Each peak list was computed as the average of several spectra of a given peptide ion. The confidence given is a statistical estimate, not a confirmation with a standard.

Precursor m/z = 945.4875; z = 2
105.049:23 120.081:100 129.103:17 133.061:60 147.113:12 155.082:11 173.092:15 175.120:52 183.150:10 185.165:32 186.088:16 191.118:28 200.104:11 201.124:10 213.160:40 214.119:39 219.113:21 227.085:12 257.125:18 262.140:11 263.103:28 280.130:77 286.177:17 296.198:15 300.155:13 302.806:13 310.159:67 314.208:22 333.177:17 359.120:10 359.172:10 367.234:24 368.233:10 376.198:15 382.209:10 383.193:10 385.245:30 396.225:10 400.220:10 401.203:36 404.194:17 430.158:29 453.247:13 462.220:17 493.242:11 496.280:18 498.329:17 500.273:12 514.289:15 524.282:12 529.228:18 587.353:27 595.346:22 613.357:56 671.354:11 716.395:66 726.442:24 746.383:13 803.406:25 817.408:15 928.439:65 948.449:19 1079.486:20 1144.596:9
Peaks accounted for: 120.081 = imm(F) | 133.061 = y1 | 185.165 = a2 | 186.088 = int(GGA) | 200.104 = int(GAA) | 213.160 = b2 | 257.125 = int(GGAA) | 263.103 = y2-NH3 | 280.130 = y2 | 286.177 = int(TAL) | 296.198 = b3-H2O | 300.155 = int(ALD) | 314.208 = b3 | 367.234 = b4-H2O | 368.233 = b4-H2O iso1 | 385.245 = b4 | 396.225 = int(PLGGA) | 401.203 = int(TALD) | 404.194 = y4-H2O | 498.329 = b5 | 595.346 = b6-H2O | 613.357 = b6 | 726.442 = b7 | 746.383 = y8 | 803.406 = y9 | 1144.596 = b11
Possible peptides:
1. IVTALDIMTEGPLGGAAFN: 0.99
Chemical formula: C84H136N20O27S
Calculated monoisotopic mass: 1888.9605 Da
Matched intensity: 48%
Cleavages seen: 10 of 18
Protein: Phosphoribosylformylglycinamidine synthase (purL, P15254)
Residues whose order the peaks leave open: I1-V2, M8-E10, P12-A17

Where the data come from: The sample was obtained from Escherichia coli. The fragments were produced by HCD.